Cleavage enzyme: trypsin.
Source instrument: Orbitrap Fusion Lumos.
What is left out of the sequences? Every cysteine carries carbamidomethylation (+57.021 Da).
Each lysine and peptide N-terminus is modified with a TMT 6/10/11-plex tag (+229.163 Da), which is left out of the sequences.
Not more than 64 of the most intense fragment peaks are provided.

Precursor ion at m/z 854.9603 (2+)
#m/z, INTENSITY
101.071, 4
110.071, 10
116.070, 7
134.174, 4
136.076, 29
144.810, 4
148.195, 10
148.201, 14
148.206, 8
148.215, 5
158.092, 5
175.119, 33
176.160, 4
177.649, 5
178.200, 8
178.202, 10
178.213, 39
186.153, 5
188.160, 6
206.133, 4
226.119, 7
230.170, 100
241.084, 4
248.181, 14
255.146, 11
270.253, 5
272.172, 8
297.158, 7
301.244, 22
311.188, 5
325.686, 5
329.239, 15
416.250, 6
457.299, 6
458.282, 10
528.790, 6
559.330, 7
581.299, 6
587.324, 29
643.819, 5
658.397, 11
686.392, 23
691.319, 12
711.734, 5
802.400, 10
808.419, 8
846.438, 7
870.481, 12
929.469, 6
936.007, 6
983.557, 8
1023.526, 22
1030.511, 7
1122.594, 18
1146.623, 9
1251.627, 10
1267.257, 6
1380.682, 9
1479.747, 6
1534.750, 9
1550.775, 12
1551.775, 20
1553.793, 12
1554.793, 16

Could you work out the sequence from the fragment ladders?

Precursor m/z 854.9603 at 2+ works out to 1707.906 Da neutral mass.

y ladder, starting at 19.018 for water plus a proton, read from the C-terminus:
y1 175.119: +156.101 = R
y2 272.172: +97.053 = P
y? 1023.526: +751.354 = residues not identified by this step
y? 1122.594: +99.068 = V
y? 1251.627: +129.033 = E
y? 1380.682: +129.055 = tentatively E
End of the y ladder to MH+: 328.23 = V with the terminal +229.16

b fragments, read from the N-terminus, starting with one proton (1.007):
b1 329.239: +328.232 = V with the terminal +229.16
b2 458.282: +129.043 = tentatively E
b3 587.324: +129.042 = E
b4 686.392: +99.068 = V
b6 870.481: +184.089 = a gap that may be P + S (this step gives no order)
b7 983.557: +113.076 = L/I
b8 1146.623: +163.066 = Y

Given the precursor mass, the b ion at 1146.623 and the y ion at 272.172 break bonds that are 291.13 apart: a gap that may be Q + Y (this step gives no order)

That gives V<129.043>EV<184.089>LY<291.13>PR; these steps do not settle the rest. L stands for leucine or isoleucine, which have the same mass.

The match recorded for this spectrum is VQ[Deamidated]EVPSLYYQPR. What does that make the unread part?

129.043 = Q[Deamidated] (calculated 129.043)
184.089 = PS (calculated 184.085)
291.13 = YQ (calculated 291.122)
Whole peptide: calculated 1707.903 Da, measured 1707.906.

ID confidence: 99%
Annotated peaks: y1 175.12, y2 272.17, y8 1023.53, y9 1122.59, y10 1251.63, y11 1380.68, b1 329.24, b2 458.28, b3 587.32, b4 686.39, b6 870.48, b7 983.56, b8 1146.62, y1-NH3 158.09, y2-NH3 255.15, a1 301.24, a3 559.33, a4 658.40, p-NH3²⁺ 846.44, immonium Q 101.07, immonium Y 136.08, intact tag 230.17